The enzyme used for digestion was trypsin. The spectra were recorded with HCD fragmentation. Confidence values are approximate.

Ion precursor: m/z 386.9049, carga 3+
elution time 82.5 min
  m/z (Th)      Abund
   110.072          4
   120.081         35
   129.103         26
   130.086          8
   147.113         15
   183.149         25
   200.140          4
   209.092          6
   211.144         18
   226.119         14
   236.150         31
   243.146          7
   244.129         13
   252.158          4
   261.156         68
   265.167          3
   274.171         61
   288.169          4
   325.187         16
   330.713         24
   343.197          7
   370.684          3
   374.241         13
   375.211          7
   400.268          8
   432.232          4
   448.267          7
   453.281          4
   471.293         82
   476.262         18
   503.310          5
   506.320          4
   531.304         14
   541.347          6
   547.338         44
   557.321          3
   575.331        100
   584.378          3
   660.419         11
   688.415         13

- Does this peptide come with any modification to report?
  No modification to report.

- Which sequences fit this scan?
  FARTVIPINK
Confidence in the match: very high, 99%

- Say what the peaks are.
  * 120.08 = imm(F)
* 129.10 = y1-H2O+
* 130.09 = y1-NH3+
* 147.11 = y1+
* 183.15 = internal IP-CO
* 211.14 = internal IP
* 236.15 = y4++
* 243.15 = y2-H2O+
* 244.13 = y2-NH3+
* 261.16 = y2+
* 288.17 = b5++
* 325.19 = internal PIN
* 374.24 = y3+
* 375.21 = b3+
* 448.27 = a4+
* 453.28 = y4-H2O+
* 471.29 = y4+
* 476.26 = b4+
* 506.32 = y9++
* 547.34 = a5+
* 557.32 = b5-H2O+
* 575.33 = b5+
* 584.38 = y5+
* 660.42 = a6+
* 688.42 = b6+